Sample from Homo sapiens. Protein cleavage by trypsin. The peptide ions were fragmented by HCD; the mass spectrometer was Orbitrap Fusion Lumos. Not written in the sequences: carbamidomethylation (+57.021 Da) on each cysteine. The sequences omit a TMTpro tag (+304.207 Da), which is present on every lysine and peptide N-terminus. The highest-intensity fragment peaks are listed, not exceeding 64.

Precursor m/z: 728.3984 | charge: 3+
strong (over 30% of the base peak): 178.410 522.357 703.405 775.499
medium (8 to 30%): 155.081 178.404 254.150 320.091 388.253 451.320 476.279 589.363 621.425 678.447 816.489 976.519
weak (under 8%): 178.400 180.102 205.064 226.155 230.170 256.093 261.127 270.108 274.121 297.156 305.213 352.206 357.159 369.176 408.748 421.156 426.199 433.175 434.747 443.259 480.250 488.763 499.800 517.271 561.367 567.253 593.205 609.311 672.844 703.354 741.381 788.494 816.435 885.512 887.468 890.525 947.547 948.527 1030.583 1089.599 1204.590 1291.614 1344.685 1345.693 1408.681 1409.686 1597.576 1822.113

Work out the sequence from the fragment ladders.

Neutral precursor mass: 2182.173 Da, from m/z 728.3984 at charge 3+.

Starting from water plus a proton (19.018), the y series reads from the C-terminus:
y1 451.320: +432.302 = K(+304.21)
y2 522.357: +71.037 = A
y3 621.425: +99.068 = V
y4 678.447: +57.022 = G
y5 775.499: +97.052 = P
y6 890.525: +115.026 = D
y7 947.547: +57.022 = G
From: last y ion; to: whole peptide (MH+); difference: 1235.63 = an unassigned stretch

b series, read from the N-terminus, beginning at a proton (1.007):
b2 476.279: +475.272 = a gap consistent with G + N, after taking off the terminal +304.21
b3 589.363: +113.084 = L/I
b4 703.405: +114.042 = N
b5 816.489: +113.084 = L/I
b6 976.519: +160.030 = C(+57.02)
b7 1089.599: +113.080 = L/I
b? 1408.681: +319.082 = an unassigned stretch

Joining the ladders at b 1089.599 and y 947.547: 147.04 = M(+15.99)

What the steps support is (475.272 Da)LNLCLM[+15.9949]GDPGVAK; they leave the rest open. Leu and Ile weigh the same, so both are written L.

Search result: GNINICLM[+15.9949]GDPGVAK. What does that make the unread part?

475.272: [+304.2071]-GN, 475.272 by calculation
Total: 2182.174 Da calculated, 2182.173 Da from the precursor.

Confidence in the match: 99%
Annotated peaks:
451.320  y1+
522.357  y2+
621.425  y3+
678.447  y4+
775.499  y5+
388.253  y5++
890.525  y6+
947.547  y7+
476.279  b2+
589.363  b3+
703.405  b4+
816.489  b5+
976.519  b6+
1089.599  b7+
1408.681  b10+
1030.583  y8-CH4SO+
1344.685  b10-CH4SO+
561.367  a3+
788.494  a5+
948.527  a6+
155.081  internal PG
205.064  internal M[+15.9949]G
254.150  internal PGV
261.127  internal LM[+15.9949]
270.108  internal GDP
274.121  internal IC
320.091  internal M[+15.9949]GD
369.176  internal DPGV
421.156  internal CLM[+15.9949]
433.175  internal LM[+15.9949]GD
305.213  whole tag
1345.693  b10-CH4SO+ 13C
1409.686  b10+ 13C